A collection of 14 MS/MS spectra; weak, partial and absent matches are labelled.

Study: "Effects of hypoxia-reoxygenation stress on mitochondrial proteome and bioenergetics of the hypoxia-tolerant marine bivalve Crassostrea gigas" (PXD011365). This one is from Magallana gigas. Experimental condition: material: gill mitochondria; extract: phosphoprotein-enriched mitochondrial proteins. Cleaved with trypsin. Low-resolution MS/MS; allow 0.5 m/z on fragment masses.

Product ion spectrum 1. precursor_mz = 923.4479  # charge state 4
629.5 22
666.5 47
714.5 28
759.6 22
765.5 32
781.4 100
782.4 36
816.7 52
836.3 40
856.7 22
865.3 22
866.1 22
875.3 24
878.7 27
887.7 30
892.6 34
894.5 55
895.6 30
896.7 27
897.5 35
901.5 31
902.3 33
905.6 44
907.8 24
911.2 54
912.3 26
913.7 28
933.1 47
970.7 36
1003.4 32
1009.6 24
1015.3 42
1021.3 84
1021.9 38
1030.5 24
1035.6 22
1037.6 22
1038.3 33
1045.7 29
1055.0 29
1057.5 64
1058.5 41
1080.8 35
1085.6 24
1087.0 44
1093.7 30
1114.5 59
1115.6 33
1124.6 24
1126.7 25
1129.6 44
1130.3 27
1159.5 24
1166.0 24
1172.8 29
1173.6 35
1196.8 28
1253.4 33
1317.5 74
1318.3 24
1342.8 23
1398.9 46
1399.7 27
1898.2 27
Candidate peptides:
1. LTVVDTPGFGDSLN(deam)SQDC(cam)FKPIIQYIDSQFER (prob. 0.40)
2. LTVVDTPGFGDSLNSQDC(cam)FKPIIQYIDSQFER selected as M+1 (prob. 0.20)
3. LTVVDTPGFGDSLNSQ(deam)DC(cam)FKPIIQYIDSQFER (prob. 0.05)
4. LTVVDTPGFGDSLNSQDC(cam)FKPIIQ(deam)YIDSQFER (prob. 0.05)
Marked peaks for the first candidate: 629.5: b6, 666.5: y5, 765.5: b8-H2O, 781.4: y6, 782.4: y6+i, 816.7: b16^2, 892.6: y14^2, 894.5: y7, 895.6: y7+i, 902.3: y22^3, 1021.9: y26^3, 1030.5: y16^2, 1057.5: y8, 1058.5: y8+i, 1093.7: y28^3, 1126.7: y29^3, 1317.5: b24^2

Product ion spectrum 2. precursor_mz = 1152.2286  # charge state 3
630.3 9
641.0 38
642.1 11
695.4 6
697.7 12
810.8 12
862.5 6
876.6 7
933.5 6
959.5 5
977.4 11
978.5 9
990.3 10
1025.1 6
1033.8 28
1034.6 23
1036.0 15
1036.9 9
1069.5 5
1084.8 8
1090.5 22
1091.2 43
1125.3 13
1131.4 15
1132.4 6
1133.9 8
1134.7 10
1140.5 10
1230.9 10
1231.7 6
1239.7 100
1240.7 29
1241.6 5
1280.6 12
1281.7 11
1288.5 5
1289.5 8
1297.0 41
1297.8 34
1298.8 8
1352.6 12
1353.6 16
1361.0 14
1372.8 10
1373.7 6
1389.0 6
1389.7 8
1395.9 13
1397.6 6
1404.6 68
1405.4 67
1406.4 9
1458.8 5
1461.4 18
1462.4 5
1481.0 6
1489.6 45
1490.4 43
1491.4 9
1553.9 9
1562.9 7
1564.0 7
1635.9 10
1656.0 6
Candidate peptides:
1. GQYQGLSQDPNSLSNLDQDLPN(deam)NM(ox)IHQVAIK (prob. 0.35)
2. GQYQGLSQDPNSLSN(deam)LDQDLPNNM(ox)IHQVAIK (prob. 0.20)
3. GQYQGLSQDPNSLSNLDQDLPNN(deam)M(ox)IHQVAIK (prob. 0.15)
4. GQYQGLSQDPNSLSNLDQ(deam)DLPNNM(ox)IHQVAIK (prob. 0.15)
Marked peaks for the first candidate: 630.3: b6-NH3, 695.4: y6, 862.5: b8, 933.5: y16^2, 959.5: b9-H2O, 977.4: b9, 990.3: y17^2, 1025.1: y18-H2O^2, 1069.5: y9, 1090.5: y19^2 or y29^3, 1125.3: y20-H2O^2, 1239.7: y22^2, 1297.0: y23^2, 1361.0: y24^2, 1395.9: y25-H2O^2, 1404.6: y25^2, 1461.4: y26^2, 1481.0: y27-H2O^2, 1489.6: y27^2, 1553.9: y28^2 or b28-H2O^2, 1562.9: b28^2

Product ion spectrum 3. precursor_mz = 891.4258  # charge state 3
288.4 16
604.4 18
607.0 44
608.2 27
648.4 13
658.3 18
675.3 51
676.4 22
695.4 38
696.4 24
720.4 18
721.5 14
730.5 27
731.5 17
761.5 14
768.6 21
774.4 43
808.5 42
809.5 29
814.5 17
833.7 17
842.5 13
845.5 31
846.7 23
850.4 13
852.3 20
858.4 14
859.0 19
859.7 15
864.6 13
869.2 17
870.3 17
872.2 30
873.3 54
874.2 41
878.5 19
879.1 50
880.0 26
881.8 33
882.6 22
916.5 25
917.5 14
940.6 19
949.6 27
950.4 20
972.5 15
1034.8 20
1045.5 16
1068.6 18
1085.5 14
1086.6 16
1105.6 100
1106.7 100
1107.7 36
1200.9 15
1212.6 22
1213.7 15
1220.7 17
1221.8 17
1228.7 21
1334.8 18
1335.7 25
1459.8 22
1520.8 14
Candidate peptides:
1. DRPGQFIGTIDDGSPAQAAGLQEGDR selected as M+1 (prob. 0.80)
2. DRPGQFIGTIDDGSPAQ(deam)AAGLQEGDR (prob. 0.05)
Marked peaks for the first candidate: 604.4: y5, 607.0: y12^2, 658.3: b12^2, 730.5: b14^2, 774.4: y7, 814.5: b7 or b16^2, 845.5: y8, 850.4: y17^2, 878.5: b17^2, 916.5: y9, 917.5: y9+i, 940.6: b19-H2O^2, 949.6: b19^2, 972.5: b9, 1034.8: b21^2, 1068.6: b10-NH3, 1085.5: b10, 1200.9: y24^2 or b11, 1212.6: y12, 1213.7: y12+i, 1459.8: b14

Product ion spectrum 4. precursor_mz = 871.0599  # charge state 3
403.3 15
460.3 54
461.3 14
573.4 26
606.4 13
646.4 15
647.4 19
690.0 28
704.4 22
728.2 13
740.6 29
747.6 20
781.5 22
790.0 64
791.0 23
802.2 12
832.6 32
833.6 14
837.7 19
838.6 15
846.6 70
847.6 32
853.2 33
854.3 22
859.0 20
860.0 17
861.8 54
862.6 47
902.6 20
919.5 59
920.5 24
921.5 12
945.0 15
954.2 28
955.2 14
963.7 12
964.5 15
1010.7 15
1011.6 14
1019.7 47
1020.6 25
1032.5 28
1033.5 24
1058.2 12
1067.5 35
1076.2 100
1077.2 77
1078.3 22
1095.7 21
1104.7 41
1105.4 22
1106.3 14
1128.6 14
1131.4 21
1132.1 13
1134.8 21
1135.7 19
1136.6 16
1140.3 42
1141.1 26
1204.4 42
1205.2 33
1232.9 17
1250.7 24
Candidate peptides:
1. LEQHC(cam)AYSGGSC(cam)EVISQMIGAQGK selected as M+1 (prob. 0.55)
2. LEQ(deam)HC(cam)AYSGGSC(cam)EVISQMIGAQGK (prob. 0.20)
3. LEQHC(cam)AYSGGSC(cam)EVISQ(deam)MIGAQGK (prob. 0.10)
Marked peaks for the first candidate: 403.3: y4, 460.3: y5, 461.3: y5+i, 573.4: y6, 704.4: y7, 740.6: b13^2, 790.0: b14^2, 832.6: y8, 833.6: y8+i, 846.6: b15^2, 919.5: y9, 920.5: y9+i, 945.0: b17-H2O^2, 954.2: b17^2, 1019.7: b18^2, 1032.5: y10, 1076.2: b19^2, 1095.7: b20-H2O^2, 1104.7: b20^2, 1140.3: b21^2, 1204.4: b22^2

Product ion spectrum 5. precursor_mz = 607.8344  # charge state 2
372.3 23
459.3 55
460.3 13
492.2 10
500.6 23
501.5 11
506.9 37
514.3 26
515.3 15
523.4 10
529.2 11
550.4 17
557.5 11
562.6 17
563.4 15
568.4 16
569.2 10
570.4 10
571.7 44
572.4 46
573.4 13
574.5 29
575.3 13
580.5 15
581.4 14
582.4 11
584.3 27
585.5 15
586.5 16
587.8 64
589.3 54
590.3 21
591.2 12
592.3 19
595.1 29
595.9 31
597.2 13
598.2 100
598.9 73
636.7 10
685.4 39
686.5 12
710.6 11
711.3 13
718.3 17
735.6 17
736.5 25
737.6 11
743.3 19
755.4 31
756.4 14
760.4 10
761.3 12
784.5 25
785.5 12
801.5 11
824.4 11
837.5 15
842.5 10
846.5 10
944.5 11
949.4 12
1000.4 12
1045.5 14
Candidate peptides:
1. APTC(cam)VLLSPQK selected as M+1 (prob. 0.99)
Mods: carbamidomethylation on C4; Molecular formula: C53H92N14O16S; Cleavages seen: 7 of 10
Marked peaks: 372.3: y3, 459.3: y4, 460.3: y4+i, 523.4: y9^2, 572.4: y5, 573.4: y5+i, 598.2: precursor-H2O^2, 685.4: y6, 686.5: y6+i, 755.4: b7, 756.4: b7+i, 784.5: y7, 785.5: y7+i, 824.4: b8-H2O, 842.5: b8, 944.5: y8, 1045.5: y9

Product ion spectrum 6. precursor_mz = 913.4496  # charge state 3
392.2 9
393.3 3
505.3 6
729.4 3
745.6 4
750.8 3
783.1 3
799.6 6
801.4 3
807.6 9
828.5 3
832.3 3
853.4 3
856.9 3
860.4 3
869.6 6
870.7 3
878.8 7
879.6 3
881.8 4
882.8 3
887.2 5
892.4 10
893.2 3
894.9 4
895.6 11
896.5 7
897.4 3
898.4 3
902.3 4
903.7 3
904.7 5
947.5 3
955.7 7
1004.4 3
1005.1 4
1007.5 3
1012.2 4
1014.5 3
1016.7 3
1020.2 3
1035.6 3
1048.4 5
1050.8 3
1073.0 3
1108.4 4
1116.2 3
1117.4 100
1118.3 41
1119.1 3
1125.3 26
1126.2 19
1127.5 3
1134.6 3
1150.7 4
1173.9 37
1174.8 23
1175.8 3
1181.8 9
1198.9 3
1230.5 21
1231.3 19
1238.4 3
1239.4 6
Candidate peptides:
1. M(ox)MILPLIVSC(cam)MITGLTSMDVHSSGK selected as M+1 (prob. 0.60)
2. MM(ox)ILPLIVSC(cam)MITGLTSMDVHSSGK selected as M+1 (prob. 0.30)
Marked peaks for the first candidate: 392.2: b3, 393.3: b3+i, 505.3: b4, 729.4: y7, 828.5: b7, 860.4: y8, 947.5: y9, 1012.2: y19^2, 1014.5: b9, 1048.4: y10, 1117.4: y21^2, 1173.9: y22^2, 1230.5: y23^2

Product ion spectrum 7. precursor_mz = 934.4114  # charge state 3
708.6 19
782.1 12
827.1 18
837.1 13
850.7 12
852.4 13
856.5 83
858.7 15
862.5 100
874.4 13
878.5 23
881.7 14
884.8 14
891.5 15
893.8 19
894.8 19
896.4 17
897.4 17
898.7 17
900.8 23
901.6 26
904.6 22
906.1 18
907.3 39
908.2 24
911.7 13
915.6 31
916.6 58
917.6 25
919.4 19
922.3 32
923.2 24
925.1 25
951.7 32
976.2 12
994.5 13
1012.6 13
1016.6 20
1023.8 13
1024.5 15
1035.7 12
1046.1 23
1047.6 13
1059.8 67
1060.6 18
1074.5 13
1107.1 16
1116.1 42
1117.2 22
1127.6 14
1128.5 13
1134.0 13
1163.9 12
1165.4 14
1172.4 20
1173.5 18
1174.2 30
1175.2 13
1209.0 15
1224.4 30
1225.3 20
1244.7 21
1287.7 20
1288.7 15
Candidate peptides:
1. SEHTYNYVYLDKC(cam)DSGC(cam)VSDFIK selected as M+1 (prob. 0.70)
Marked peaks: 708.6: y12^2 or y6, 862.5: y21^3, 994.5: b8 or y9-H2O, 1012.6: y9, 1127.6: y10, 1224.4: y20^2

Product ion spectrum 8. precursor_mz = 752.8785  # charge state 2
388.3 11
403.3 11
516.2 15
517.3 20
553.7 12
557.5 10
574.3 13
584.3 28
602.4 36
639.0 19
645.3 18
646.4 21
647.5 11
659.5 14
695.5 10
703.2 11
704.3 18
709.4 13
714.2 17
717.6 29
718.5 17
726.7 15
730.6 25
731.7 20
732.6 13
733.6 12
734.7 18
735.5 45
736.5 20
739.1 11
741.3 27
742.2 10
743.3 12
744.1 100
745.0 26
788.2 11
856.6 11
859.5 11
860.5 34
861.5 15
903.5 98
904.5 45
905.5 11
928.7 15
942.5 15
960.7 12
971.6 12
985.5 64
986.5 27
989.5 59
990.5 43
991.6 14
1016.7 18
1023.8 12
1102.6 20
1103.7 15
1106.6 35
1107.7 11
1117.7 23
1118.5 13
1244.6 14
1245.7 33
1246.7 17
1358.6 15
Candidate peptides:
1. VC(cam)QTIWN(deam)GEGVIK (prob. 0.80)
Marked peaks: 388.3: b3, 574.3: a5, 584.3: b5-H2O, 602.4: y6 or b5, 717.6: y7, 718.5: y7+i, 744.1: precursor-H2O^2, 903.5: y8, 904.5: y8+i, 942.5: b8-H2O, 1016.7: y9, 1117.7: y10, 1118.5: y10+i, 1245.7: y11 or b11, 1358.6: b12

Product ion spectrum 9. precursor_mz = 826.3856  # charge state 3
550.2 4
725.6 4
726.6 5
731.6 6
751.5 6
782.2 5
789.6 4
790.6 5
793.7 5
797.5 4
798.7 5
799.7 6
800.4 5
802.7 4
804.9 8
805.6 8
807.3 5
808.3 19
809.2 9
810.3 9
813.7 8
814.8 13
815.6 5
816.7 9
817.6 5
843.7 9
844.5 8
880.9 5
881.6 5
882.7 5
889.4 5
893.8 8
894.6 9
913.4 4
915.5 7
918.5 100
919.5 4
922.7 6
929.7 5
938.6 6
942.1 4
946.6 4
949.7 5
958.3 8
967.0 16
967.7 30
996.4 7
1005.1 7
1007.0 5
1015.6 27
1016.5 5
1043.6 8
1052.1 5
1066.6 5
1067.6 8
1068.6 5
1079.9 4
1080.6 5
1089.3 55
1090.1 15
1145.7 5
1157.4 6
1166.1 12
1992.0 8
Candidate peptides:
1. WLFDQTALQ(deam)DILTEC(cam)GHDASR (prob. 0.55)
2. WLFDQTALQDILTEC(cam)GHDASR selected as M+1 (prob. 0.10)
3. WLFDQ(deam)TALQDILTEC(cam)GHDASR (prob. 0.10)
Marked peaks for the first candidate: 808.3: y14^2, 843.7: y15^2, 894.6: y16^2, 913.4: y8-H2O, 918.5: b15^2, 958.3: y17^2 or b8-NH3, 1015.6: b17^2, 1080.6: y19-H2O^2, 1089.3: y19^2

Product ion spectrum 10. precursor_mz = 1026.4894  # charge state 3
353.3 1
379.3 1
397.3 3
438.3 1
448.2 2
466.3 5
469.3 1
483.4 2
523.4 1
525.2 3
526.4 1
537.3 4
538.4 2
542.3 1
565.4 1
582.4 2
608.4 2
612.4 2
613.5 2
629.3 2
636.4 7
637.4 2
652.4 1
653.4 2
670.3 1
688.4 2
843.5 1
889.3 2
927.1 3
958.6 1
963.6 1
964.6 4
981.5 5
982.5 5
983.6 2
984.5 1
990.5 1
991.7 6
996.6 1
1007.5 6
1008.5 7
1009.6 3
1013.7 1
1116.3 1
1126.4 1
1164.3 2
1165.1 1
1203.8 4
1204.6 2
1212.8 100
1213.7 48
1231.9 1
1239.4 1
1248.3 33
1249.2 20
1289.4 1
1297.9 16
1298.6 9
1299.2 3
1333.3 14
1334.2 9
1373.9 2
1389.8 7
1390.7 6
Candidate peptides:
1. NALLAVAPPGMHQVQTMAC(cam)GAC(cam)SIEHGQK selected as M+1 (prob. 0.50)
2. NALLAVAPPGMHQVQ(deam)TMAC(cam)GAC(cam)SIEHGQK (prob. 0.20)
3. NALLAVAPPGMHQ(deam)VQTMAC(cam)GAC(cam)SIEHGQK (prob. 0.15)
Source protein: (S)-3-amino-2-methylpropionate transaminase (CGI_10025808, K1QXS3)
Marked peaks for the first candidate: 466.3: b5-NH3, 636.4: b7-NH3, 637.4: b7-NH3+i, 653.4: b7, 964.6: y27^3, 1007.5: a11, 1164.3: y21^2, 1203.8: y22-H2O^2, 1212.8: y22^2, 1248.3: y23^2, 1297.9: y24^2, 1333.3: y25^2, 1389.8: y26^2

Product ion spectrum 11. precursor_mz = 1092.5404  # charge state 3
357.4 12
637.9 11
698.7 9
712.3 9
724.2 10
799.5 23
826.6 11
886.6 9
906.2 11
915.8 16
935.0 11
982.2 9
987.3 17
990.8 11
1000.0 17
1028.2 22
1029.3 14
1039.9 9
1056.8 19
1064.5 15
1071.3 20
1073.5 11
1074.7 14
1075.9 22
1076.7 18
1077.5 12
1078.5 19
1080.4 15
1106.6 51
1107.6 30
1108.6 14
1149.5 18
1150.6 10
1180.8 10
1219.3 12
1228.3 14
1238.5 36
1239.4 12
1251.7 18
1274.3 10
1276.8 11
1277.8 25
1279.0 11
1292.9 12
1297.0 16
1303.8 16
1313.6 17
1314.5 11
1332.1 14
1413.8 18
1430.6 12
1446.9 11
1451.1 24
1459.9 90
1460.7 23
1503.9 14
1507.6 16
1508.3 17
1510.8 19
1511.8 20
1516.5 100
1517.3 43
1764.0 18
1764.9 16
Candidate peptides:
1. NLNSHLEM(ox)QETPFLTGPSLAYADC(cam)VLLPK selected as M+1 (prob. 0.40)
2. N(deam)LNSHLEM(ox)QETPFLTGPSLAYADC(cam)VLLPK (prob. 0.15)
3. NLN(deam)SHLEM(ox)QETPFLTGPSLAYADC(cam)VLLPK (prob. 0.15)
4. NLNSHLEM(ox)Q(deam)ETPFLTGPSLAYADC(cam)VLLPK (prob. 0.05)
Marked peaks for the first candidate: 357.4: y3, 712.3: y6-NH3, 886.6: b15^2, 1078.5: y9, 1149.5: y10, 1150.6: y10+i, 1180.8: b21^2, 1313.6: b11, 1314.5: b11+i, 1446.9: y13, 1459.9: b26^2, 1503.9: y14, 1516.5: b27^2

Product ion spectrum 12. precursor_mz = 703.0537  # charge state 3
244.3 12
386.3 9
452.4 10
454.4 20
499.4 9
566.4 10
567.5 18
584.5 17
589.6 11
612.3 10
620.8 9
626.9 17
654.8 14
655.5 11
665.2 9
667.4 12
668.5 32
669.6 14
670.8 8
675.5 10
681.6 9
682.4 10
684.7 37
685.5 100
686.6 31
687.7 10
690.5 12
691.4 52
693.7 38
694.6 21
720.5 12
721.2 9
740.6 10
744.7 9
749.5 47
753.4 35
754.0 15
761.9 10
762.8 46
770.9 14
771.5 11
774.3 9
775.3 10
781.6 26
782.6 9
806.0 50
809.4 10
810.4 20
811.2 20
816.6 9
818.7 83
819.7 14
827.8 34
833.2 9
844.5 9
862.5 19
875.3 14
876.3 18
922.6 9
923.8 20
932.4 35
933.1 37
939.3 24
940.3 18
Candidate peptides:
1. ELNLNPQIN(deam)GTMLTIPIPK (prob. 0.90)
2. ELNLNPQ(deam)INGTMLTIPIPK (prob. 0.05)
Mods: deamidation on N9; Molecular formula: C94H159N23O29S; Cleavages seen: 9 of 18
Marked peaks for the first candidate: 244.3: y2, 452.4: b4-H2O, 454.4: y4, 566.4: b5-H2O, 567.5: y5, 584.5: b5, 668.5: y6, 669.6: y6+i, 681.6: b6, 720.5: b13^2, 762.8: y14^2, 770.9: b14^2, 781.6: y7, 782.6: y7+i, 809.4: b7, 818.7: b15-H2O^2, 827.8: b15^2, 876.3: y16^2 or b16^2, 922.6: b8, 932.4: b17^2

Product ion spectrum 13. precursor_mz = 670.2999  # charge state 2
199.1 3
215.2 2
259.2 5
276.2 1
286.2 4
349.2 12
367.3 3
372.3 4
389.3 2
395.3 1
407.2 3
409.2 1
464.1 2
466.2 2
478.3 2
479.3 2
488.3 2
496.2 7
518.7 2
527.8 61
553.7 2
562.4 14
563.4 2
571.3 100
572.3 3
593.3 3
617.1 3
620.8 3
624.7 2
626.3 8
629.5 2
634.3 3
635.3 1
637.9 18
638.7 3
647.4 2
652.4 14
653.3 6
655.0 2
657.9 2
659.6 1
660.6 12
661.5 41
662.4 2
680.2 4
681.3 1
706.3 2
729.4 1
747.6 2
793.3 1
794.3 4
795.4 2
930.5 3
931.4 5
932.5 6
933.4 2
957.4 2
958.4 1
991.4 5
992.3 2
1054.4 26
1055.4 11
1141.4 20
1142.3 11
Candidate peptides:
1. VVSPYNSEDC(pam)R (prob. 0.75)
Marked peaks: 199.1: b2, 286.2: b3, 349.2: y2, 518.7: y8-H2O^2, 527.8: y8^2, 562.4: y9-H2O^2, 571.3: y9^2, 593.3: y4, 620.8: y10^2, 661.5: precursor-H2O^2, 680.2: y5, 681.3: y5+i, 794.3: y6, 795.4: y6+i, 991.4: b9, 992.3: b9+i, 1054.4: y8, 1055.4: y8+i, 1141.4: y9, 1142.3: y9+i

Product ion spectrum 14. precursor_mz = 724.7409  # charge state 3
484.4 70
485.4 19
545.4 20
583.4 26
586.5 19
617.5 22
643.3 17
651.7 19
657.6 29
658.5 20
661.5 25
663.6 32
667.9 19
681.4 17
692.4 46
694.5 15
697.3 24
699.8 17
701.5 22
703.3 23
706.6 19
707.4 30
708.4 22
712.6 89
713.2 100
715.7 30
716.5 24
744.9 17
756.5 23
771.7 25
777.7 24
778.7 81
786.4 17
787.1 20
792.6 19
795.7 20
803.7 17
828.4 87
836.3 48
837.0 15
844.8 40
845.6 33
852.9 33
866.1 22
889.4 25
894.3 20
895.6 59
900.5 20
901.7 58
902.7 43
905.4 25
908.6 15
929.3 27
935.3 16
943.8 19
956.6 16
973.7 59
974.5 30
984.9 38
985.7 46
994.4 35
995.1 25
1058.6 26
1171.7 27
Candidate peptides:
1. IAWFVN(deam)GIKLEESTVPIVR (prob. 0.95)
Mods: deamidation on N6; Molecular formula: C102H162N24O28; Cleavages seen: 10 of 18
Marked peaks: 484.4: y4, 485.4: y4+i, 583.4: y5, 617.5: b5, 663.6: y17^3, 692.4: y12^2, 701.5: b12^2, 744.9: b13^2, 771.7: y7, 778.7: y14^2, 795.7: b14^2, 828.4: y15^2, 844.8: b15^2, 900.5: y8, 901.7: y16^2, 994.4: y17^2